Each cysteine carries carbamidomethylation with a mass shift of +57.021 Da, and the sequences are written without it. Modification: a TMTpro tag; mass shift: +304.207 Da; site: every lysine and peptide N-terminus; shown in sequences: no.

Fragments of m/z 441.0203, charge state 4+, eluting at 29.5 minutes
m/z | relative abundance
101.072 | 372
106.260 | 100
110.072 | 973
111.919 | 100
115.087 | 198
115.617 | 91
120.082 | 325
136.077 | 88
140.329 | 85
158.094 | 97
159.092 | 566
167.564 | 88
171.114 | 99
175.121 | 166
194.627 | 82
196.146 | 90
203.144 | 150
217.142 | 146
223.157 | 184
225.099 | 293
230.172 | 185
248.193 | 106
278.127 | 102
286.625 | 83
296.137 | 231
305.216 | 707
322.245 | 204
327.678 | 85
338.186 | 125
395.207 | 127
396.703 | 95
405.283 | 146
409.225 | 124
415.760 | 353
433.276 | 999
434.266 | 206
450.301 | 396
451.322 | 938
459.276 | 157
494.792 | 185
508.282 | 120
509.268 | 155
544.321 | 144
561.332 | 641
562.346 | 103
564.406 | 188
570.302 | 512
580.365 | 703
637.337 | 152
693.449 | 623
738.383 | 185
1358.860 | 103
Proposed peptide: QQLVASHLEK (99%)
Mods: only the fixed ones
Molecular formula: C66[13C]14H135N17[15N]4O22
Monoisotopic mass: 1760.0442 Da
Mass error: +4.5 ppm
Bond coverage: 9 of 9
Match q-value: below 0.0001
Protein: Dynactin subunit 2 (Dctn2, Q99KJ8)
Protein's organism: Mus musculus
Order not shown by the fragments: none
Fragment matches: 101.072 immonium Q; 110.072 immonium H; 171.114 int(VA); 225.099 int(SH); 278.127 int(ASH-H2O); 296.137 int(ASH); 305.216 intact tag; 338.186 int(SHL); 395.207 int(VASH); 405.283 a(1); 415.760 y(4)++; 433.276 b(1); 451.322 y(1); 459.276 y(5)++; 494.792 y(6)++; 544.321 y(7)++; 561.332 b(2); 562.346 y(2)-H2O; 580.365 y(2); 693.449 y(3)

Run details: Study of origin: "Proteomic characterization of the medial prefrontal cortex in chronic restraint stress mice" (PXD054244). Organism: Mus musculus. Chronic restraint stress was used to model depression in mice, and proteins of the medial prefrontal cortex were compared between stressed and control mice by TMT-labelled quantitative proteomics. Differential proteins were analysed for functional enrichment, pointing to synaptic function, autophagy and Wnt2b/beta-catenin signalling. Conditions of this sample: material: medial prefrontal cortex. Digestion of the proteins employed trypsin. MS/MS acquired on Orbitrap Fusion Lumos.